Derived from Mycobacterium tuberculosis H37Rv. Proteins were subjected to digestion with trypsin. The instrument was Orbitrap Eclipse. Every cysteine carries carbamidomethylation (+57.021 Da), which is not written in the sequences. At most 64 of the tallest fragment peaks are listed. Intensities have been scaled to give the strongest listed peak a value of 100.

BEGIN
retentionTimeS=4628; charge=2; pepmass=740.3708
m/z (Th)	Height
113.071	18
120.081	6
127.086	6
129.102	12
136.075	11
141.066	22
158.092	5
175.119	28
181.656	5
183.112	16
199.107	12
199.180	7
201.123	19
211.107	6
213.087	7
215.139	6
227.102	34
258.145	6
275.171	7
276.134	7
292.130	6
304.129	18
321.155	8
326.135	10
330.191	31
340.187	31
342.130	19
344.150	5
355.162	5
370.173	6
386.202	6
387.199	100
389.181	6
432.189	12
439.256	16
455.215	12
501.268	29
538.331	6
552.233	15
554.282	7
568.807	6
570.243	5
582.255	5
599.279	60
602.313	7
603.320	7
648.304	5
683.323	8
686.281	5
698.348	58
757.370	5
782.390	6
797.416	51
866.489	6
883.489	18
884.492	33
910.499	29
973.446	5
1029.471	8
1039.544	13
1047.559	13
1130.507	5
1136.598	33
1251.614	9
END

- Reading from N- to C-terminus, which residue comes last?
  R, arginine.

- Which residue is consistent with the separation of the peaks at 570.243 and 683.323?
  A residue mass of 113.084, that of leucine or isoleucine (L/I), matches the observed gap of 113.080.

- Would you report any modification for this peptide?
  Modifications to report: none.

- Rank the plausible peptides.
  EVDPELVVPDPDR, probability 99%

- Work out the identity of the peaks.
  y1	175.119
y3	387.199
y5	599.279
y6	698.348
y7	797.416
y8	910.499
y9	1039.544
y10	1136.598
y10++	568.807
y11	1251.614
b3	344.150
b5	570.243
b6	683.323
b7	782.390
y1-NH3	158.092
y3-NH3	370.173
y5-NH3	582.255
b2-H2O	211.107
b3-H2O	326.135
b5-H2O	552.233
a2	201.123
PE-CO internal	199.107
DP internal	213.087
PE internal	227.102
PEL internal	340.187
DPE internal	342.130
PELV internal	439.256
DPEL internal	455.215

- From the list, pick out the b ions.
  b3, b5, b6 and b7.

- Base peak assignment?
  That's y3 at m/z 387.199, in other words the last 3 residues (PDR), charge 1+.